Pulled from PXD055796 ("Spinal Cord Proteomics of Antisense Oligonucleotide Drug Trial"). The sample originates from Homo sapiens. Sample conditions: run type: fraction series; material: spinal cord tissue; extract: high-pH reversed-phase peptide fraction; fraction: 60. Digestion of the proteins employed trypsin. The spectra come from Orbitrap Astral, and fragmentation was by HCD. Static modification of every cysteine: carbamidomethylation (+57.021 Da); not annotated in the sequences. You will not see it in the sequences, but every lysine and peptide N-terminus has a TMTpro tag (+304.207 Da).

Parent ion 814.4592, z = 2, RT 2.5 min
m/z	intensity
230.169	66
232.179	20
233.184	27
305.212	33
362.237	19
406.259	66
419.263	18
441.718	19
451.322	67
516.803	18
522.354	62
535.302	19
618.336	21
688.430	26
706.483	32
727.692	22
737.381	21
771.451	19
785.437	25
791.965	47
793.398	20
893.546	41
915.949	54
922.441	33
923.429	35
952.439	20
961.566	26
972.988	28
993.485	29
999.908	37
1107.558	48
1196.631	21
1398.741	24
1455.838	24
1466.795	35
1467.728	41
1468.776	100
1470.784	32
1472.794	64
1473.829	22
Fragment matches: 451.322 [y1 +K]; 522.354 [y2 +A]; 706.483 [y4 +AL]; 406.259 [b1 +T]; 535.302 [b2 +E]; 793.398 [b5 +NSG]; 922.441 [b6 +E]; 993.485 [b7 +A]; 961.566 [y7-H2O]; 305.212 [tag ion]
Call: TENSGEALAK
How sure: 99%
Monoisotopic mass: 1626.9074 Da
Mass error: -2.2 ppm
Bond coverage: 7 of 9
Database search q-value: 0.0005
Source protein: Thymocyte nuclear protein 1 (THYN1, Q9P016)
Position in protein: 25-34
Observed mass: 1626.904 Da
Residues whose order the peaks leave open: N3-G5